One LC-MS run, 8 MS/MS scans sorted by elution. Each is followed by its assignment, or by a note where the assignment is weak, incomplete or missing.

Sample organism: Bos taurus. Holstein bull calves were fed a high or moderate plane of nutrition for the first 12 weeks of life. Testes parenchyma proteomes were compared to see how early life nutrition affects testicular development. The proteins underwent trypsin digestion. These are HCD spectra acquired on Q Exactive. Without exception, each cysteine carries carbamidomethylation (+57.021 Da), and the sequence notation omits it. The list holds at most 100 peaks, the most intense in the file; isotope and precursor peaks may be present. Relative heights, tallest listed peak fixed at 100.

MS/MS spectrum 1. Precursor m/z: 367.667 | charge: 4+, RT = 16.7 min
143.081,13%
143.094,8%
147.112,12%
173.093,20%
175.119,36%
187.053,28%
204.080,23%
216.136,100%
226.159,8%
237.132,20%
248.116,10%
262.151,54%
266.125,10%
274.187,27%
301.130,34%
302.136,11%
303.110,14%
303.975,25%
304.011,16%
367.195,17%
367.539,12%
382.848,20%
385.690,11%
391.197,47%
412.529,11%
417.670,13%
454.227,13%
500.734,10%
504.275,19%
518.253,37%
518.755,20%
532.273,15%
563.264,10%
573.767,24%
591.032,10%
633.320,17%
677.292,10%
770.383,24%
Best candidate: CAAEGAHHELESR selected as M+1 - confident
What each peak is:
143.081,internal AA
175.119,y1
204.080,a2
262.151,y2
266.125,internal GAH
303.110,b3
385.690,y6++
391.197,y3
412.529,y11+++
417.670,b8++
454.227,y7++
504.275,y4
518.253,y9++
518.755,y9++ isotope
573.767,y10-H2O++
633.320,y5
770.383,y6

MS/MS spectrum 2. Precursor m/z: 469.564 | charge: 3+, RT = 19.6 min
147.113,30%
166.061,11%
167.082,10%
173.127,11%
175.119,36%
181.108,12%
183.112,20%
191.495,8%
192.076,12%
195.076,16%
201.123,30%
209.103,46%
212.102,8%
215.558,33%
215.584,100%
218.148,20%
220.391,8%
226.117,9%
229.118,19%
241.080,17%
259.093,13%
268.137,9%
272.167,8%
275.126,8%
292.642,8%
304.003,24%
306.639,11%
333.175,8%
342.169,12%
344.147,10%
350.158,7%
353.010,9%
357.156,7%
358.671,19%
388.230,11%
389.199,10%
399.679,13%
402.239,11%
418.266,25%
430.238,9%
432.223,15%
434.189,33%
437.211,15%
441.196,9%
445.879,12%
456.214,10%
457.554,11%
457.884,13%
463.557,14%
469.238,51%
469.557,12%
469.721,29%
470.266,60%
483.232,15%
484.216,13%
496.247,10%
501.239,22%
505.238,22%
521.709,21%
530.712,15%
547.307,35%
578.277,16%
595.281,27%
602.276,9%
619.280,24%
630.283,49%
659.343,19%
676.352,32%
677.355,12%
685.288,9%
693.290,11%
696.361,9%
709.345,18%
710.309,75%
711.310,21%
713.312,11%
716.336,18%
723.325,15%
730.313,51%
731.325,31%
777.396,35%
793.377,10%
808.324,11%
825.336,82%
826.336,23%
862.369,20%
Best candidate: QRN[Deamidated]TETEESLAK - leaning; or Q[Deamidated]RNTETEESLAK - doubtful
The doubt is over which residue is modified.
What each peak is (first sequence):
147.113,y1
201.123,y2-NH3
218.148,y2
268.137,b2-NH3
306.639,b5-H2O++
389.199,y7++
418.266,y4
463.557,prec-H2O+++
483.232,b4-H2O
484.216,b4-NH3
501.239,b4
547.307,y5
630.283,b5
676.352,y6
677.355,y6 isotope
713.312,b6-H2O
777.396,y7

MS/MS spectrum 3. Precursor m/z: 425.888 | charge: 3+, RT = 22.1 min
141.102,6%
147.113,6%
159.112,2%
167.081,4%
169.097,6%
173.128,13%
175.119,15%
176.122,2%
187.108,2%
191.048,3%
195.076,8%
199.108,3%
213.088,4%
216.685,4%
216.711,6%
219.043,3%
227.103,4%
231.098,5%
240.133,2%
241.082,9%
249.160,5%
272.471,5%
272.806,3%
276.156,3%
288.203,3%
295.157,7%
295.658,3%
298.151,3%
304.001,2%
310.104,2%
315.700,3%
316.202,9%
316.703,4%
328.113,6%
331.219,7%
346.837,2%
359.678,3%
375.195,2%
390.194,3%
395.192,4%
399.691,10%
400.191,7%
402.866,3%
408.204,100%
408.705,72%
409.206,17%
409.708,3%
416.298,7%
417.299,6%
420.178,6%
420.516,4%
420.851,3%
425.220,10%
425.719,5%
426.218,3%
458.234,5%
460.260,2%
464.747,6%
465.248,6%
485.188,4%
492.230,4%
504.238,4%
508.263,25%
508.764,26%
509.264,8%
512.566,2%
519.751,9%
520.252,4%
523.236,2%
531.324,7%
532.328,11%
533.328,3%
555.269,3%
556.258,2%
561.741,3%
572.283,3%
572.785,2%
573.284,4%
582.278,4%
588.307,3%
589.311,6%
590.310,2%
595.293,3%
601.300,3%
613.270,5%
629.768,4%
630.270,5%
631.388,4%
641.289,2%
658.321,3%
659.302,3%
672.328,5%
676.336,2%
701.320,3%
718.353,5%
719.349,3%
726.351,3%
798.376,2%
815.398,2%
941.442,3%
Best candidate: DETARLEERR selected as M+1 - tentative; or SLGGVSPSEERR selected as M+2 - doubtful
The fragments do not clearly separate these candidates.
What each peak is (first sequence):
175.119,y1
176.122,y1 isotope
295.157,y4++
295.658,y4++ isotope
328.113,b3-H2O
331.219,y2
399.691,b7-NH3++
400.191,b7-NH3++ isotope
408.204,b7++
408.705,b7++ isotope
409.206,b7++ 2nd isotope
409.708,b7++ 3rd isotope
458.234,internal ETAR
460.260,y3
572.283,y4-NH3
573.284,y4-NH3 isotope
589.311,y4
590.310,y4 isotope
798.376,b7-NH3
815.398,b7

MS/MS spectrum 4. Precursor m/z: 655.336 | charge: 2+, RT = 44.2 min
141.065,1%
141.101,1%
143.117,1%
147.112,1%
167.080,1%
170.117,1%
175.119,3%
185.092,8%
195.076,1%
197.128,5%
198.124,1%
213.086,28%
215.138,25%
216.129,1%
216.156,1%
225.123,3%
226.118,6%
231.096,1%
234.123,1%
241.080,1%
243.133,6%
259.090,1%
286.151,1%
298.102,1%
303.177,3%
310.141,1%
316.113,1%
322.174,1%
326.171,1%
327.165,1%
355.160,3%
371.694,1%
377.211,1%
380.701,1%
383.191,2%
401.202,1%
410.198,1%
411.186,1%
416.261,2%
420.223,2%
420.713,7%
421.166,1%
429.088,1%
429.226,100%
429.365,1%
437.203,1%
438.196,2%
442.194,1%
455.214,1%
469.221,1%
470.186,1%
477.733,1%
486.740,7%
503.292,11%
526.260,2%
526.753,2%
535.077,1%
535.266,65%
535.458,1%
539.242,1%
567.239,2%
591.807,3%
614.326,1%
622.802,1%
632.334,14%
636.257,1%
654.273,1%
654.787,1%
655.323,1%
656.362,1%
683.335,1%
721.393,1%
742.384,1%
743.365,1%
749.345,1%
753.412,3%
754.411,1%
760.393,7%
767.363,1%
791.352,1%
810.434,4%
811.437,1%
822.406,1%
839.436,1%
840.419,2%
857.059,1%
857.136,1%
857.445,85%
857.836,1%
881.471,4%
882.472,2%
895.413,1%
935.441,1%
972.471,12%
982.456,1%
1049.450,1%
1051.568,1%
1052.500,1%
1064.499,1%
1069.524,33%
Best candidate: EEGIAGPPPDSLK - leaning
What each peak is:
147.112,y1
231.096,a2
241.080,b2-H2O
259.090,b2
298.102,b3-H2O
316.113,b3
377.211,y7++
411.186,b4-H2O
539.242,b6-H2O
753.412,y7
754.411,y7 isotope
810.434,y8
811.437,y8 isotope
881.471,y9
882.472,y9 isotope
1051.568,y11

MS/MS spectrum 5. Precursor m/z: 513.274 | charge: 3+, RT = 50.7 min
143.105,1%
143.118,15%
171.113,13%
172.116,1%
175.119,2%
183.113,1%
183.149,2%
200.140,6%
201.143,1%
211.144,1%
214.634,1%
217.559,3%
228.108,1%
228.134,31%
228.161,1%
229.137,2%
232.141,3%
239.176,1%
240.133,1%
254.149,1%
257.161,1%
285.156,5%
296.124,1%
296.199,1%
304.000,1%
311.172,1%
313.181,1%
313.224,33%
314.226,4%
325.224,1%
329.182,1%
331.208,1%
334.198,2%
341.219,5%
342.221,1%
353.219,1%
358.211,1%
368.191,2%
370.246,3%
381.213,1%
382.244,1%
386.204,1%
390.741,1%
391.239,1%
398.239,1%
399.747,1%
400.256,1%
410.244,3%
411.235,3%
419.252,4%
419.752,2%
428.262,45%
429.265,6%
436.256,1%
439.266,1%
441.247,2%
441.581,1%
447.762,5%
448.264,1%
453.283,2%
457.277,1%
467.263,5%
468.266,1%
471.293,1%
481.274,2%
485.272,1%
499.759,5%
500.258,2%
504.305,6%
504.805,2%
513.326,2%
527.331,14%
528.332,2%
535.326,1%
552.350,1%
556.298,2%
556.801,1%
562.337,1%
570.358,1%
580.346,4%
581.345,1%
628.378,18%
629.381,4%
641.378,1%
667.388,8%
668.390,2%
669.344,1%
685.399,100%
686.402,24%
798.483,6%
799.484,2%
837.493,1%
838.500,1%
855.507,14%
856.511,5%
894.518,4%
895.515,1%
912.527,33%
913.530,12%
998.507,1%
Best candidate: unknown

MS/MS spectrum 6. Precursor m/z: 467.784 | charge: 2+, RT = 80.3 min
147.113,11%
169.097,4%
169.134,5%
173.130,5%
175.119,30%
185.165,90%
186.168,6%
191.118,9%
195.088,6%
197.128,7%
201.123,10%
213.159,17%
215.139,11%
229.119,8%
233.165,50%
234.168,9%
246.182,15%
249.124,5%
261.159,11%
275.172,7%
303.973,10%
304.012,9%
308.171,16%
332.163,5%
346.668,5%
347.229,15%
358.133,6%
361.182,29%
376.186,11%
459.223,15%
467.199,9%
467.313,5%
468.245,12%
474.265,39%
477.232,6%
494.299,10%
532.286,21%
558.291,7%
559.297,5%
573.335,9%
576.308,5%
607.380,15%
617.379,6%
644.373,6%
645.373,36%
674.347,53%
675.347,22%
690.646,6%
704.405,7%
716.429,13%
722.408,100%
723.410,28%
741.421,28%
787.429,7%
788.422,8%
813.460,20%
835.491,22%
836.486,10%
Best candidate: VIDLFTVK - confident
What each peak is:
147.113,y1
185.165,a2
186.168,a2 isotope
213.159,b2
246.182,y2
347.229,y3
376.186,internal DLF
477.232,internal DLFT
494.299,y4
607.380,y5
704.405,y6-H2O
722.408,y6
723.410,y6 isotope
835.491,y7

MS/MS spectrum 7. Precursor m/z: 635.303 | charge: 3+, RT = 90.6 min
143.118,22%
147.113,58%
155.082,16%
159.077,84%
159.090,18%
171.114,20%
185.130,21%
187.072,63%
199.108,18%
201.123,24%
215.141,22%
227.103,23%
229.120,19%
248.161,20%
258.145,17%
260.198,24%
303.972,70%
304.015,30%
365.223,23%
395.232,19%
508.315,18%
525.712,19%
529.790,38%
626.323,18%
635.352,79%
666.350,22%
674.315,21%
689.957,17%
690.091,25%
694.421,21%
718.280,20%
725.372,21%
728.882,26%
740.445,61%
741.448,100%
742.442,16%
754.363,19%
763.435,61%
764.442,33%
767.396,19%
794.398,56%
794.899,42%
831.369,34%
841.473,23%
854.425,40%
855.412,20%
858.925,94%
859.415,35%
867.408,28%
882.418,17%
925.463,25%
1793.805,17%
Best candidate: DAEMDRIFASTENYLK selected as M+1 - confident
What each peak is:
147.113,y1
159.077,a2
187.072,b2
260.198,y2
666.350,y5
718.280,b6
728.882,y12++
767.396,y6
794.398,y13++
794.899,y13++ isotope
831.369,b7
854.425,y7
858.925,y14++
925.463,y8

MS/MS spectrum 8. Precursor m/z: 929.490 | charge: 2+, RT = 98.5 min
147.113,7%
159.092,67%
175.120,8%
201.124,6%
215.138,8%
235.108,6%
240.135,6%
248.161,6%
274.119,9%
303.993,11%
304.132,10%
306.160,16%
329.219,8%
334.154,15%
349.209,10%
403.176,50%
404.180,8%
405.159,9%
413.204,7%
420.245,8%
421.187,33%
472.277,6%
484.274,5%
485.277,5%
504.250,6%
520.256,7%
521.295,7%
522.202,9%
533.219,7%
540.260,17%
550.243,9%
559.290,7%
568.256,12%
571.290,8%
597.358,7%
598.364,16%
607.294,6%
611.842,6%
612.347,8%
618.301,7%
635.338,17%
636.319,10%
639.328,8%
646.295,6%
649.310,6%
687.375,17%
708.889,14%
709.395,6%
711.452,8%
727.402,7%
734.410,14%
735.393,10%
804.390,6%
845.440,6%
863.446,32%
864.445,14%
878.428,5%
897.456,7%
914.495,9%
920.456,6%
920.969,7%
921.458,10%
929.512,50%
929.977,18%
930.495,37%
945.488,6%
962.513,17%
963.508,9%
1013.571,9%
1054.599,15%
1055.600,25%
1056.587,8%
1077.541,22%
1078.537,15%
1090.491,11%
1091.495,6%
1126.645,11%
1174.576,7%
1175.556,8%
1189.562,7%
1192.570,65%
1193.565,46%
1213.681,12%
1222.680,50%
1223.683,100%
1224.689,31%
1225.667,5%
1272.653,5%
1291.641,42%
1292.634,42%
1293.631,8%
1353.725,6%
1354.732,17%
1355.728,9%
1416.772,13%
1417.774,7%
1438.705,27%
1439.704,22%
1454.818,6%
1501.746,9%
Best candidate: LSGVM[Oxidation]MPAPIQDLEALR selected as M+1 - tentative
What each peak is:
175.120,y1
201.124,b2
240.135,b3-H2O
504.250,b5
571.290,b6-CH4SO
611.842,y11++
612.347,y11++ isotope
863.446,y16-H2O++
1054.599,y9
1055.600,y9 isotope
1222.680,y11
1223.683,y11 isotope
1224.689,y11 2nd isotope
1353.725,y12
1354.732,y12 isotope
1355.728,y12 2nd isotope